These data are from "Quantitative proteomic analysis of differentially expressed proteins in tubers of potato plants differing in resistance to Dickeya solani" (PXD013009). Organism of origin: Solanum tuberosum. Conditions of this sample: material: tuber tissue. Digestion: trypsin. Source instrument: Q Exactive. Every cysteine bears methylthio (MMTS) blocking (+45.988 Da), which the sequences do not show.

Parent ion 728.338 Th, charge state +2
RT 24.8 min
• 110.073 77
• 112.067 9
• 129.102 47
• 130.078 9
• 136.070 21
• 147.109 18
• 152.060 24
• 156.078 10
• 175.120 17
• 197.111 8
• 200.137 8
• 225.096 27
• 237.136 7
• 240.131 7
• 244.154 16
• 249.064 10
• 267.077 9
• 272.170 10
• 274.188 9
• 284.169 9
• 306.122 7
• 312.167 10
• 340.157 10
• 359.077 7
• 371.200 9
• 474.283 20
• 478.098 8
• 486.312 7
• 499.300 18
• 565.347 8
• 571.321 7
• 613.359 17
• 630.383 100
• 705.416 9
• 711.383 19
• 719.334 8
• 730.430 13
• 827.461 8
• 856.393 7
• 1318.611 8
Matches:
- HSESLSEDSISHK, 90%
PTMs: none
Share of listed intensity explained: 32%
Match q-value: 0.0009
Order not fixed by the main ion series: E3-D8, S9-I10
Interpreted peaks:
mz,ion
110.073,H immonium
129.102,y1-H2O
147.109,y1
225.096,b2
284.169,y2
371.200,y3
571.321,y5
719.334,prec-H2O++
1318.611,y12